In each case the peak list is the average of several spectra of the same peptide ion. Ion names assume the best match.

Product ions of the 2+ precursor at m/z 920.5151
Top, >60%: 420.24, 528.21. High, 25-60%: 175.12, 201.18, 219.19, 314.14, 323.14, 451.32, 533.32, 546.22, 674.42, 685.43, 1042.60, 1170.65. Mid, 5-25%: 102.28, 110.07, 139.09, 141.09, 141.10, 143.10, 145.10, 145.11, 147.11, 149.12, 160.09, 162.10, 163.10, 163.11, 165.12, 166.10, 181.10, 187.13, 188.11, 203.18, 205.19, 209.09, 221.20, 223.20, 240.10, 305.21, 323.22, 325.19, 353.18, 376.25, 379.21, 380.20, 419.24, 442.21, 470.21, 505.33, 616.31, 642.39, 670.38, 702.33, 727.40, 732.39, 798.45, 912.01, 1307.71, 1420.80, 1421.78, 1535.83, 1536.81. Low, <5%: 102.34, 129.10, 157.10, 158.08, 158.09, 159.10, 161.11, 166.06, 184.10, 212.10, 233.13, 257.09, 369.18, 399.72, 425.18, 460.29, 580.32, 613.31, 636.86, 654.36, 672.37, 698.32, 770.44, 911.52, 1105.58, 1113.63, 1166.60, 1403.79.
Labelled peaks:
110.07	H immonium
158.09	y1-NH3
175.12	y1
305.21	intact tag
325.19	GAPV internal
369.18	PVGD internal
379.21	IHGA internal
420.24	b1
460.29	y4
505.33	a2
533.32	b2
642.39	a3
654.36	y13 2+
670.38	b3
674.42	y6
727.40	b4
732.39	b12-H2O 2+
770.44	a5
798.45	b5
911.52	precursor-H2O 2+
912.01	precursor-NH3 2+
1042.60	y10
1113.63	y11
1166.60	b9
1170.65	y12
1307.71	y13
1403.79	y14-NH3
1420.80	y14
1421.78	y14 isotope
ID: [iTRAQ8plex]-DIHGAPVGDTLTLAR (high)
Modified residues: an iTRAQ 8-plex tag on the N-terminus; Elemental formula: C73[13C]7H134N23[15N]O25; Calculated mass: 1839.0157 Da; Intensity explained: 37%; Source protein: Elongation factor 4 (lepA, P60785); Protein positions: 264-278; Organism: Escherichia coli

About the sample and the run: The origin of the sample is Escherichia coli. Fragmentation: HCD.